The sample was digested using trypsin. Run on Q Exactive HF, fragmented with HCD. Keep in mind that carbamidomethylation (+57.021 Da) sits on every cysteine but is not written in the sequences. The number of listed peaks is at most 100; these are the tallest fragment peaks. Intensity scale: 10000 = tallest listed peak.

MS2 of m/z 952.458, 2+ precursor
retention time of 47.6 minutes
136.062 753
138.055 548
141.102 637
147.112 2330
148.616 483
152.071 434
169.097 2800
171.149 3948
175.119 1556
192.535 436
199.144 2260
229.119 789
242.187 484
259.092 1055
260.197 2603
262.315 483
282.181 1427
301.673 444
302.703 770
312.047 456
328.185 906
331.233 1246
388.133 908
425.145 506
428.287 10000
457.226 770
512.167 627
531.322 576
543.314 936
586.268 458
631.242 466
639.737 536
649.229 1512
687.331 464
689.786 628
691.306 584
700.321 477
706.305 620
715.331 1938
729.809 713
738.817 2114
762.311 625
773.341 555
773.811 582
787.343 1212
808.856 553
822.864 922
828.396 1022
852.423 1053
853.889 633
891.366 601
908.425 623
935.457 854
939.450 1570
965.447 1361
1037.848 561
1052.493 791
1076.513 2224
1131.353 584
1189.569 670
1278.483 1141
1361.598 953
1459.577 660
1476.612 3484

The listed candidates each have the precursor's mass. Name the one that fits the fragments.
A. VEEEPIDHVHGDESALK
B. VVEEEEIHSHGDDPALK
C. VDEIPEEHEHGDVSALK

B fits best.

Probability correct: 99%
Peak annotations: [(141.102, "int. PA-CO"), (147.112, "y1"), (169.097, "int. PA"), (171.149, "a2"), (199.144, "b2"), (229.119, "int. VE"), (242.187, "y2-H2O"), (259.092, "int. EE"), (260.197, "y2"), (282.181, "int. PAL"), (328.185, "b3"), (331.233, "y3"), (388.133, "int. EEE"), (425.145, "int. HGDD"), (428.287, "y4"), (457.226, "b4"), (543.314, "y5"), (586.268, "b5"), (715.331, "y13-H2O++"), (729.809, "b13-H2O++"), (738.817, "b13++"), (787.343, "b14++"), (822.864, "b15++"), (828.396, "b7"), (852.423, "y8"), (939.450, "y9"), (965.447, "b8"), (1052.493, "b9"), (1076.513, "y10"), (1361.598, "b12"), (1476.612, "b13")]